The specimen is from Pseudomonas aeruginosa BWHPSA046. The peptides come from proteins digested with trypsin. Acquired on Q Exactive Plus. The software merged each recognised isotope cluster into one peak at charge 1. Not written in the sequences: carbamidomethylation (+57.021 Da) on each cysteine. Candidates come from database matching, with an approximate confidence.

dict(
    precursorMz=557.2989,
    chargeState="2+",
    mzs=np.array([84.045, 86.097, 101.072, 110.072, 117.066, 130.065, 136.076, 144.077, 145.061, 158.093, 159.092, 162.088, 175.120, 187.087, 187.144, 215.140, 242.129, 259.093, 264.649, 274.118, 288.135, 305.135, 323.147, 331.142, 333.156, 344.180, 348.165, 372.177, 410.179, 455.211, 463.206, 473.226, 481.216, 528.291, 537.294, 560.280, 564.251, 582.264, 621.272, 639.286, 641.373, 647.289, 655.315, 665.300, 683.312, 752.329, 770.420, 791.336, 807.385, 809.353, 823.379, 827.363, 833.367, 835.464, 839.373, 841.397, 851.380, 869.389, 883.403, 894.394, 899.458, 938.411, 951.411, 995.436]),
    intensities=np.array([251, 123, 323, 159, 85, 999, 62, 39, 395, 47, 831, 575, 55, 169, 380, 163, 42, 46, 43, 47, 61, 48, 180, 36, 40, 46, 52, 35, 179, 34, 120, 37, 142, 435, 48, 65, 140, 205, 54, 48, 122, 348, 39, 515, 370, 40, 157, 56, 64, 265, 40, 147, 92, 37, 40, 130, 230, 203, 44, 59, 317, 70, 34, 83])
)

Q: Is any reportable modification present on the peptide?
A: Negative.

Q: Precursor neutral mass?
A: By the relation M = (m/z − 1.00728) × 2, M is 1112.583 Da.

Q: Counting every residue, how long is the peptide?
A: The peptide has 10 residues.

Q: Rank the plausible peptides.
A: TLEELPANAR
Assignment confidence: very strong, 99%

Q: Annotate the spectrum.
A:
84.045	imm(E-H2O)
86.097	imm(L/I)
158.093	y1-NH3+
175.120	y1+
187.144	a2+
215.140	b2+
264.649	y5++
344.180	b3+
455.211	b4-H2O+
473.226	b4+
528.291	y5+
641.373	y6+
770.420	y7+
899.458	y8+

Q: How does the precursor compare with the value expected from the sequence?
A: Calculation gives m/z 557.2986, hence an error of +0.6 ppm.